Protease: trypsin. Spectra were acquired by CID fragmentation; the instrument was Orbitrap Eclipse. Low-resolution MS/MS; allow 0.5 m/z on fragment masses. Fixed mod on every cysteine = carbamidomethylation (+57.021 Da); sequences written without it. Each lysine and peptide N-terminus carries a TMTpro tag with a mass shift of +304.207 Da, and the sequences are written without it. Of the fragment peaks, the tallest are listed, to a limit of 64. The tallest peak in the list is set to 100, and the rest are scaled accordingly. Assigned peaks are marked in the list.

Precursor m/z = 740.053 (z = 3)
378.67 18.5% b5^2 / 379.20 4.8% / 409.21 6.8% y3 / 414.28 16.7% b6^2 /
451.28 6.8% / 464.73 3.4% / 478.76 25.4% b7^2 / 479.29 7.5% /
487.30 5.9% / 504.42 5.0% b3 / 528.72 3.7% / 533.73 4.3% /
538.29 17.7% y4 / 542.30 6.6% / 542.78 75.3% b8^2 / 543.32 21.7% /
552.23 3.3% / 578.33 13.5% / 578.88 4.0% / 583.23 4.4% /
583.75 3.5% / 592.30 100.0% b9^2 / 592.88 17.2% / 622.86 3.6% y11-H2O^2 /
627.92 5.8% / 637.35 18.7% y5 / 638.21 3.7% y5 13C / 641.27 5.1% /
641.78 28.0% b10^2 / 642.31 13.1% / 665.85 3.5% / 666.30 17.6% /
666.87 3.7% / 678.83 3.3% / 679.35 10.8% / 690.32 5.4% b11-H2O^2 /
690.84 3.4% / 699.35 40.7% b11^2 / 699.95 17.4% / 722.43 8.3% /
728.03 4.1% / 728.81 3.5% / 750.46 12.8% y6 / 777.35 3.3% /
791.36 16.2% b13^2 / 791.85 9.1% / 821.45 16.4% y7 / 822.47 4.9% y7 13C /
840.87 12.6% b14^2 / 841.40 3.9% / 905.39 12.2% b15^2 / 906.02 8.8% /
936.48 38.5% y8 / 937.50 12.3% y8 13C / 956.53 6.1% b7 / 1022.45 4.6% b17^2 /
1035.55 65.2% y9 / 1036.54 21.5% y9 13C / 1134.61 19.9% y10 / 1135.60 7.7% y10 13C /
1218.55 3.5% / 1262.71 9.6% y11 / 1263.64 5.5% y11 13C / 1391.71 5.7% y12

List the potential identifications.
1. AAGHDAEQVVDALVEFSR	0.99

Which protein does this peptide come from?
DNA 3'-5' helicase (KY5_3639c, A0A291QB03), residues 57 to 74.